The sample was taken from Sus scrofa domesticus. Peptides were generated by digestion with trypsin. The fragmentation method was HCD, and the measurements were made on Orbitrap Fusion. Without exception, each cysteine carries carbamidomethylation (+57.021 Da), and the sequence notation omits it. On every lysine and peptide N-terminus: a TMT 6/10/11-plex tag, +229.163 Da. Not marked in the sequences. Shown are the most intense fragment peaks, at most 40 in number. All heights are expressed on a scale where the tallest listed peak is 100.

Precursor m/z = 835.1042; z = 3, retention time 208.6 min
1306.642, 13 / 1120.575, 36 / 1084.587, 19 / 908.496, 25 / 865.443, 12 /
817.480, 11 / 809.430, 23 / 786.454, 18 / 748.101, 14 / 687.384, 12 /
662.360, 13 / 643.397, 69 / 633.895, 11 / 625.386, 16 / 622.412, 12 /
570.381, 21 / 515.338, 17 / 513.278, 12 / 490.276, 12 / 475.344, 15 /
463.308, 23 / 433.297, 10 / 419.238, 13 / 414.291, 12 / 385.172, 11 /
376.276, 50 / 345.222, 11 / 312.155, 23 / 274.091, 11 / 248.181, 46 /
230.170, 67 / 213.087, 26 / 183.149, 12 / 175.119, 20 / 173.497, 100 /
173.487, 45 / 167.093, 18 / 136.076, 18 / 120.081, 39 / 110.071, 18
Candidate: ALTQPTADGLGEPDVFATAPFR, almost certain, 99%
Mods: only the fixed ones
Formula: C110[13C]4H176N27[15N]O35
Error: -2.0 ppm
Residues whose order the peaks leave open: A1-L2, P5-G9, G11-E12, P13-D14, A17-T18, P20-F21
Ion assignments: 643.397: b(4) | 230.170: tag ion | 120.081: Imm-F | 1120.575: y(10) | 908.496: y(8) | 809.430: y(7) | 312.155: int PDV | 175.119: y(1) | 1084.587: b(9) | 515.338: b(3) | 625.386: b(4)-H2O | 1306.642: y(12) | 662.360: y(6) | 419.238: y(3) | 414.291: b(2) | 490.276: y(4) | 385.172: int PTAD